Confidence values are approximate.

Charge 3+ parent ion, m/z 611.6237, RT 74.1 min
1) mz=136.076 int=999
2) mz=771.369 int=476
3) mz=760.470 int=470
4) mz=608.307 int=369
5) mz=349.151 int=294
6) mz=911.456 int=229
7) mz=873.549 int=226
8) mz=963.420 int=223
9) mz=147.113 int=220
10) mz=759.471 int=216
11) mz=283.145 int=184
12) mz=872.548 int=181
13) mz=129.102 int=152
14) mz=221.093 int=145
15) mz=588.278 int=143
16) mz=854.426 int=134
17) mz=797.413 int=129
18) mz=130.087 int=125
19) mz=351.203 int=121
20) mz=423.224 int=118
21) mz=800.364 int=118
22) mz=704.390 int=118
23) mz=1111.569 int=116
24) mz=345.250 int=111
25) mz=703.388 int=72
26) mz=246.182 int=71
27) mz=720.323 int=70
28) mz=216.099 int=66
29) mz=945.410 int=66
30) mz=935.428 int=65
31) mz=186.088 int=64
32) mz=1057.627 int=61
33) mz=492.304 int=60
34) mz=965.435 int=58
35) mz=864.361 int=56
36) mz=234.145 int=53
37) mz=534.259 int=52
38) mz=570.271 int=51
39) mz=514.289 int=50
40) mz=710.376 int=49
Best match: VTYHSPDYVYGQFEK (secure, 99%)
Mods: none | Chemical formula: C86H117N19O26 | Theoretical neutral mass: 1831.8417 Da | Precursor error: +4.1 ppm | Bond coverage: 7 of 14 | Measured neutral mass: 1831.849 Da | Residues whose order the peaks leave open: V1-S5, P6-D7, G11-Q12, F13-E14
Interpreted peaks:
- Imm-Y, 136.076
- y6, 771.369
- y5, 608.307
- YGQ internal, 349.151
- b8, 963.420
- y1, 147.113
- y1-H2O, 129.102
- YG internal, 221.093
- b5, 588.278
- y1-NH3, 130.087
- y3, 423.224
- b7, 800.364
- b8-H2O, 945.410
- a8, 935.428
- GQ internal, 186.088
- y4-NH3, 534.259
- b5-H2O, 570.271

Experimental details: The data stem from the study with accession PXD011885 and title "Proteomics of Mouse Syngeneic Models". Origin (species): Mus musculus. Sample conditions: strain: EL4; tumor type: T cell lymphoma; extract: membrane-enriched fraction. The protease used was trypsin. Fragmentation was carried out by HCD, with Q Exactive as the instrument.